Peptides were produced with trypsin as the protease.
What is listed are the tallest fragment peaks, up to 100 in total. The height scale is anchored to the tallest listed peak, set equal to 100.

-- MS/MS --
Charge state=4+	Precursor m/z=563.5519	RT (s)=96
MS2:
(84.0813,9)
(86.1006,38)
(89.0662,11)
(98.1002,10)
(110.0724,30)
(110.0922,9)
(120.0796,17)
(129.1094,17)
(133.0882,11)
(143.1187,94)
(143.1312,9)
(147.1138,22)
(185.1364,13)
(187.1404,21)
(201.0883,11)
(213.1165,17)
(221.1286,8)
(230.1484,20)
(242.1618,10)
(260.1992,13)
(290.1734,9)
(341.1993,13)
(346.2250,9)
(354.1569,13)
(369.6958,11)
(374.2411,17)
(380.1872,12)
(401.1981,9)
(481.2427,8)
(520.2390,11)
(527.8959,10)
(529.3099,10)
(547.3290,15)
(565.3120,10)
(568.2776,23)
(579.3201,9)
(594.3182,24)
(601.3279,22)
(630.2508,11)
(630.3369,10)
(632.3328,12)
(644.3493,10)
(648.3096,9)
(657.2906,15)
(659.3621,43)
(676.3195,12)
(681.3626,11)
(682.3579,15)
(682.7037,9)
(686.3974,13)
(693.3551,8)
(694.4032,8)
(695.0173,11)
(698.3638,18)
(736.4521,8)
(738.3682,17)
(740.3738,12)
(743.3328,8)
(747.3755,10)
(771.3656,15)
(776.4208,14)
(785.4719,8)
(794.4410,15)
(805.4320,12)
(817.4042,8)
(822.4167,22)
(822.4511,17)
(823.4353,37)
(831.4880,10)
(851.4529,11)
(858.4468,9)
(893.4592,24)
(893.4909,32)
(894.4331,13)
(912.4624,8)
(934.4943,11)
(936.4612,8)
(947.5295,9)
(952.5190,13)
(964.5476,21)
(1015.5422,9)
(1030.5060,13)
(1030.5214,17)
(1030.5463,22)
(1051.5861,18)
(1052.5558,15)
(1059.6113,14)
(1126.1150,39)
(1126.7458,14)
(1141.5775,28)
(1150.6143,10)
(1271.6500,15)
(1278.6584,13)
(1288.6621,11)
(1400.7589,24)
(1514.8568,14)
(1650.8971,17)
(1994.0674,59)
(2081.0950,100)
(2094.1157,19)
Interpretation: [+57.0215]-ISTIEHLLSAVHAYGIDNLK, tentative, 60% / ISTIEH[+57.0215]LLSAVHAYGIDNLK, doubtful, 15% / ISTIE[+57.0215]HLLSAVHAYGIDNLK, doubtful, 5%
The site of the modification is ambiguous.
Neutral mass: 2250.178 Da
Fragment ions for the leading candidate:
84.08	immonium K-NH3
110.07	immonium H
143.12	a1
147.11	y1
230.15	a2
260.20	y2
369.70	b6 2+
374.24	y3
481.24	TIEH internal
565.31	y10 2+
601.33	b5
644.35	y12 2+
659.36	y6
738.37	b6
822.45	y7
851.45	b7
893.46	y8
964.55	b8
1030.52	y9
1051.59	b9
1126.12	precursor 2+
1400.76	y13
1650.90	y15
1994.07	y18
2081.10	y19